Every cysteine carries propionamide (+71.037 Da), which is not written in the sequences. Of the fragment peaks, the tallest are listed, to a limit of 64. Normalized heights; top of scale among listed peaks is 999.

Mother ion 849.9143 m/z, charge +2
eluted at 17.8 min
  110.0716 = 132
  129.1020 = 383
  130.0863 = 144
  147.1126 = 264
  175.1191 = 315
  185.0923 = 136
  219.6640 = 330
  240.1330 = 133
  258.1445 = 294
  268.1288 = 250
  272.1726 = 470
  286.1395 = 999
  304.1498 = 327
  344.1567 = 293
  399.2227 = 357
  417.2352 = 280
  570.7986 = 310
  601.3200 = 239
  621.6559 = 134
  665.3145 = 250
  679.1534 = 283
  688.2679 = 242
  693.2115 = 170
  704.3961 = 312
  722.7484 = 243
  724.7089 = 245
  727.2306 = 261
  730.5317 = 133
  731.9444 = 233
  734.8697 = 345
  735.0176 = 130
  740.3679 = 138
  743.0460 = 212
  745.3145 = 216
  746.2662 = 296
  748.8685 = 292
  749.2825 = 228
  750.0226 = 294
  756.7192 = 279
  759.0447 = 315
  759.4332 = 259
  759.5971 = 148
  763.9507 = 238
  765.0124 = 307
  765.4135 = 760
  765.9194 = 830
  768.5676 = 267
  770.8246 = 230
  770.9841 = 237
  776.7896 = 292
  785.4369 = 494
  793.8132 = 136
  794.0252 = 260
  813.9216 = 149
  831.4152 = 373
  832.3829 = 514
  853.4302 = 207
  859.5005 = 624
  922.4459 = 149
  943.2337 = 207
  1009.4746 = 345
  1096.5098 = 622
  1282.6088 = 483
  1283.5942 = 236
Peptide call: TTTLWSSHNHSTAQK (confidence 0.99)
Calculated monoisotopic mass: 1697.8121 Da
Mass error: +1.1 ppm
Bonds covered: 7 of 14
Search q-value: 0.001
Precursor neutral mass: 1697.814 Da
Annotation: 110.0716 immonium H, 129.1020 y1-H2O, 130.0863 y1-NH3, 147.1126 y1, 185.0923 b2-H2O, 258.1445 y2-NH3, 286.1395 b3-H2O, 304.1498 b3, 399.2227 b4-H2O, 417.2352 b4, 748.8685 y13(2+), 922.4459 y8, 1009.4746 y9, 1096.5098 y10, 1282.6088 y11

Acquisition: Protease: trypsin. The experiment used Q Exactive as its mass spectrometer.